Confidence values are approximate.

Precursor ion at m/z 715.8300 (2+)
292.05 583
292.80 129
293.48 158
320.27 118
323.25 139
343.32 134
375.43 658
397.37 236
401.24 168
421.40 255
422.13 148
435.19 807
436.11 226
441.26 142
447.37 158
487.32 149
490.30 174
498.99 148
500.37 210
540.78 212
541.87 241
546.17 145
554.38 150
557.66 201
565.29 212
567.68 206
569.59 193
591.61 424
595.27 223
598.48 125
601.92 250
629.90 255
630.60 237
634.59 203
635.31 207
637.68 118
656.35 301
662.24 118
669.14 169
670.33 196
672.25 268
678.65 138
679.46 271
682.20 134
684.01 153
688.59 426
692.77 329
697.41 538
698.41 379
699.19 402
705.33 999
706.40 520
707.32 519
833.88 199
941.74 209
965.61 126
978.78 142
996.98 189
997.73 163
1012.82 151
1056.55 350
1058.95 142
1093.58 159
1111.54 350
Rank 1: [Carbamidomethyl]-DFDYKNTDTVR (confidence 0.90)
Molecular formula: C61H91N17O23; Monoisotopic mass: 1429.6474 Da; Error: -1.3 ppm; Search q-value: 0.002; Measured neutral mass: 1429.645 Da; Residues the ladder does not order: T9-R11
Peak labels: 375.43 y3, 490.30 y4, 591.61 y5, 705.33 y6, 498.99 y8++, 1111.54 y9, 629.90 y10++, 320.27 b2, 435.19 b3, 598.48 b4, 1056.55 b8, 1093.58 y9-H2O, 292.05 a2, 436.11 b3 iso1, 706.40 y6 iso1

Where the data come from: The specimen is from Mus musculus. The sample: strain: Neuro2A; material: cells; extract: anti-FLAG immunoprecipitate, SDS-PAGE gel. The proteins had been digested by trypsin. Acquired on LTQ Orbitrap. Fragment m/z values are accurate only to about 0.5.